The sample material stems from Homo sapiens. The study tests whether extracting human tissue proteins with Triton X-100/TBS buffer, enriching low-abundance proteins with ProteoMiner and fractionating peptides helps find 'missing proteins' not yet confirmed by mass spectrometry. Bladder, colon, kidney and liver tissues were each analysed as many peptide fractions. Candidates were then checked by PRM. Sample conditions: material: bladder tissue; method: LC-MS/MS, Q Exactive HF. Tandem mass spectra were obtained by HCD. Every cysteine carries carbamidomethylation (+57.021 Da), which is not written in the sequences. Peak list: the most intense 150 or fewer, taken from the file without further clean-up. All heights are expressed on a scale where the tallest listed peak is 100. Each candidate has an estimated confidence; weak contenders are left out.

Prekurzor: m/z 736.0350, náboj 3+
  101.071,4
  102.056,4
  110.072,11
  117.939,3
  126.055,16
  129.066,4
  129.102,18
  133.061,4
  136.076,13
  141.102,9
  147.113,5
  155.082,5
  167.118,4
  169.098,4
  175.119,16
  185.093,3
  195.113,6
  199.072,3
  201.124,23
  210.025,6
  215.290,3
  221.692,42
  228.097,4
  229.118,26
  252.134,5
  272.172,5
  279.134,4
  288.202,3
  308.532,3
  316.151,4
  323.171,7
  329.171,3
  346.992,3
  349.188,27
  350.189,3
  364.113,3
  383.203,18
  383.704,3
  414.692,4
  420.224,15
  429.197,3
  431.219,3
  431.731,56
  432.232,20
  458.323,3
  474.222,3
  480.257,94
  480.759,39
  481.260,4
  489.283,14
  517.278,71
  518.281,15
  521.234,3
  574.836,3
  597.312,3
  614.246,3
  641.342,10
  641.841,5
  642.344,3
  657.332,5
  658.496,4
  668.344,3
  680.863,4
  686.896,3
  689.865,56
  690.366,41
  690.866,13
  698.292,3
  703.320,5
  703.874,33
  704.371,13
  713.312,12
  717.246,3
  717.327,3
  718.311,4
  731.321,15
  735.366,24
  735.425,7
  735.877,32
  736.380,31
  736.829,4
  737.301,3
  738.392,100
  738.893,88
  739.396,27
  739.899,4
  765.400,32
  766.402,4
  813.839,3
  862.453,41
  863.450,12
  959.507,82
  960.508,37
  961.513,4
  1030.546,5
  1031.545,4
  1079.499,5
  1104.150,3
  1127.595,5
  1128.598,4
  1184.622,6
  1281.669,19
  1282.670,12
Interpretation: VESSAEGAPPPGPAPPPATSHPR 0.99
Chemical formula: C96H148N28O32
Mass error: +0.8 ppm
Taxon: Homo sapiens
Measured neutral mass: 2205.083 Da
Peak assignments: 738.39 y15++, 480.26 y9++, 738.89 y15++ 13C, 959.51 y9, 517.28 internal PPPGPA, 431.73 y8++, 689.87 y14++, 862.45 y8, 690.37 y14++ 13C, 480.76 y9++ 13C, 960.51 y9 13C, 765.40 y7, 739.40 y15++ 13C2, 349.19 internal PPPG, 229.12 b2, 201.12 a2, 432.23 y8++ 13C, 1281.67 y13, 383.20 y7++, 175.12 y1, 518.28 internal PPPGPA 13C, 731.32 b8, 420.22 internal PPGPA, 690.87 y14++ 13C2, 1282.67 y13 13C, 863.45 y8 13C, 713.31 b8-H2O, 110.07 imm(H), 641.34 y13++, 141.10 internal AP-CO, 323.17 internal GAPP, 195.11 internal PP, 1184.62 y12, 1030.55 y10, 252.13 internal PPG, 272.17 y2, 1127.60 y11, 641.84 y13++ 13C, 155.08 internal PG, 1079.50 b12, 739.90 y15++ 13C3, 102.06 imm(E), 316.15 b3, 169.10 internal AP, 1031.55 y10 13C, 481.26 y9++ 13C2, 167.12 internal PP-CO, 766.40 y7 13C, 1128.60 y11 13C, 680.86 y14-H2O++, 101.07 internal GA-CO, 129.07 internal GA, 961.51 y9 13C2, 350.19 internal PPPG 13C, 383.70 y7++ 13C, 642.34 y13++ 13C2, 474.22 b5, 597.31 y5, 668.34 y6